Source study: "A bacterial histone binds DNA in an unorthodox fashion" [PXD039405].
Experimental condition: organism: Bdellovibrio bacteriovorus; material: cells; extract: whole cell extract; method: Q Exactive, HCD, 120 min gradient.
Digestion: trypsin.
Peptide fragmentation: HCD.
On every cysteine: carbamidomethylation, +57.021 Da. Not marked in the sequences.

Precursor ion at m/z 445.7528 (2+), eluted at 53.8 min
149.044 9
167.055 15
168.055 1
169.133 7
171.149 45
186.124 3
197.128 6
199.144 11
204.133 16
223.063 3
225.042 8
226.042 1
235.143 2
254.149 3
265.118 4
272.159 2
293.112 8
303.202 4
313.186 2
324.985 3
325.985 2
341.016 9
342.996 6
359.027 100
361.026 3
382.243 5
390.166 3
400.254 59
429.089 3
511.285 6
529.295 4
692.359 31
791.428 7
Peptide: VVYEPVGK
Estimated confidence: confident
Runners-up: -
Monoisotopic mass: 889.4909 Da
Mass error: +0.1 ppm
Matched intensity: 57%
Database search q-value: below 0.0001
Protein: mannose-1-phosphate guanylyltransferase (B9G79_04565, A0A1Z3N5X9)
Location: 90-97
Protein's organism: Bdellovibrio bacteriovorus
Precursor neutral mass: 889.491 Da
Order taken from the database: G7-K8
Peak labels:
149.044 9 ?
167.055 15 ?
168.055 1 ?
169.133 7 internal PV-28
171.149 45 a2
186.124 3 y2-18
197.128 6 internal PV
199.144 11 b2
204.133 16 y2
223.063 3 ?
225.042 8 ?
226.042 1 ?
235.143 2 ?
254.149 3 internal PVG
265.118 4 internal YE-28
272.159 2 ?
293.112 8 internal YE
303.202 4 y3
313.186 2 ?
324.985 3 ?
325.985 2 ?
341.016 9 ?
342.996 6 ?
359.027 100 ?
361.026 3 ?
382.243 5 y4-18
390.166 3 internal YEP
400.254 59 y4
429.089 3 ?
511.285 6 y5-18
529.295 4 y5
692.359 31 y6
791.428 7 y7